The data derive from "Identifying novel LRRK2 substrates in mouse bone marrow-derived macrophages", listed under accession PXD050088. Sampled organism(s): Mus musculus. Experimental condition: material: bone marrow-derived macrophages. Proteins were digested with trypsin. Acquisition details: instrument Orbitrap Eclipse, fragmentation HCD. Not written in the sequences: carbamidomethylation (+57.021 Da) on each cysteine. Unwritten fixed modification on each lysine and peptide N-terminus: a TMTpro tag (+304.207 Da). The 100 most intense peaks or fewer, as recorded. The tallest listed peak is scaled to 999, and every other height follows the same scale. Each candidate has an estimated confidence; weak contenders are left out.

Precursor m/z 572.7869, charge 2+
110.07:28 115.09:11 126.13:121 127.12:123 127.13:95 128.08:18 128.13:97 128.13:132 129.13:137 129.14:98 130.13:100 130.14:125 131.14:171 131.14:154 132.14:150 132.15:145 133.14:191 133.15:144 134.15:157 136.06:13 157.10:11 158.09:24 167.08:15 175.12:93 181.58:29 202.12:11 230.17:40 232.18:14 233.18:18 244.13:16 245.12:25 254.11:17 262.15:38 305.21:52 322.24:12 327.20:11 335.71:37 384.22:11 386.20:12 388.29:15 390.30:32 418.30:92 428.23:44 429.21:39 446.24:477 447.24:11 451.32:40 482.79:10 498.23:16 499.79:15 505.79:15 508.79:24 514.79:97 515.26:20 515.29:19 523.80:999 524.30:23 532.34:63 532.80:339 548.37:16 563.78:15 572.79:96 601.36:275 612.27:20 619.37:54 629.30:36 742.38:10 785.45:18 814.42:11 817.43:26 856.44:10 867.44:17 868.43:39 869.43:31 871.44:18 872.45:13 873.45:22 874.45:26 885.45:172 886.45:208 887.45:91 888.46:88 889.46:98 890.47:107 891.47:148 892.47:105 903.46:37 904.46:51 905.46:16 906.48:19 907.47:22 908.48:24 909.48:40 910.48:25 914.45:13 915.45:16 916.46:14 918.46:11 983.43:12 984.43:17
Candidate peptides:
  LNS[+79.9663]PSSR | high
PTMs: phosphorylation on S3
Calculated mass: 1143.5610 Da
Error: -1.5 ppm
Matched intensity: 64%
Backbone bonds with an ion: 5 of 6
Observed mass: 1143.559 Da
Labelled peaks: tag reporter 126.13, tag reporter 127.12, tag reporter 127.13, tag reporter 128.13, tag reporter 128.13, tag reporter 129.13, tag reporter 129.14, tag reporter 130.13, tag reporter 130.14, tag reporter 131.14, tag reporter 131.14, tag reporter 132.14, tag reporter 132.15, tag reporter 133.14, tag reporter 133.15, tag reporter 134.15, y1-NH3 158.09, y1 175.12, y2-NH3 245.12, y2 262.15, whole tag 305.21, a1 390.30, b1 418.30, y4-H2O 428.23, y4-NH3 429.21, y4 446.24, y4+i 447.24, y5-H3PO4 515.26, parent-H3PO4²⁺ 523.80, parent-H3PO4²⁺+i 524.30, b2 532.34, parent-H2O²⁺ 563.78, parent²⁺ 572.79, b3-H3PO4 601.36, y6-H3PO4 629.30, b5-H3PO4 785.45